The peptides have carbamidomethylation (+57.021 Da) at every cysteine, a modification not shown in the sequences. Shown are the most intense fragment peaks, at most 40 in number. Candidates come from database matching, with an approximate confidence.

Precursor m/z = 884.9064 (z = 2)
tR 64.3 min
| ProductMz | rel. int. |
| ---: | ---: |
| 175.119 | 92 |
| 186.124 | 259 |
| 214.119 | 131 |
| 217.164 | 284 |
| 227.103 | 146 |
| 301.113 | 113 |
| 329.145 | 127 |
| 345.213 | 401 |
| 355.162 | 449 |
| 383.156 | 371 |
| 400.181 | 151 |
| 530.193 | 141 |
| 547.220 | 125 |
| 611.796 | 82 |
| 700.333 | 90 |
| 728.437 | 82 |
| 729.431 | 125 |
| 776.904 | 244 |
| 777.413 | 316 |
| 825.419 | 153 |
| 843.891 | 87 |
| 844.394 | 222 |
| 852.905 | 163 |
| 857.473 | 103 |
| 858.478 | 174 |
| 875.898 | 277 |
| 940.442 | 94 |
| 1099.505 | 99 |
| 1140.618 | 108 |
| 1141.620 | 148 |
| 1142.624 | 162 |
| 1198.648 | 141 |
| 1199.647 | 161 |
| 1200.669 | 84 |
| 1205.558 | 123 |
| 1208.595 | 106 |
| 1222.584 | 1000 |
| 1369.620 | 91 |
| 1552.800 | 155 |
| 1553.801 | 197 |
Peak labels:
m/z 175.119: y1 +R
m/z 825.419: y6
m/z 940.442: y7 +D
m/z 1222.584: y10 +PNA
m/z 611.796: y10^2
m/z 1369.620: y11 +M[Oxidation]
m/z 301.113: b3 +QGD
m/z 400.181: b4 +V
m/z 547.220: b5 +M[Oxidation]
m/z 1205.558: y10-NH3
m/z 383.156: b4-NH3
m/z 530.193: b5-NH3
m/z 852.905: p-CH4SO^2
m/z 875.898: p-H2O^2
Candidates: {"QGDVM[Oxidation]PNADSTWYLR": "90%"}
Chemical formula: C76H113N21O26S; Monoisotopic mass: 1767.7886 Da; Precursor mass error: +5.4 ppm; Share of listed intensity explained: 39%; Cleavages seen: 6 of 14
Likely co-fragmented peptide: NVDAPAASSEGVPEQGPSVEGLNVPTK, charge 3, m/z 883.77; its peaks: b2 214.119, b3 329.145, y3 345.213, y8 857.473, y11 1140.618

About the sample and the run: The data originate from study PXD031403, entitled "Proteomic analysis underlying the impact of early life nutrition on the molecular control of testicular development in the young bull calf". Derived from Bos taurus. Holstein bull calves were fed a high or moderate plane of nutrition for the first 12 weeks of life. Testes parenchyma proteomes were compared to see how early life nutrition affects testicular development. Recorded for this sample: material: testes parenchyma. Protease for the digest: trypsin. Which instrument and fragmentation? Q Exactive and HCD.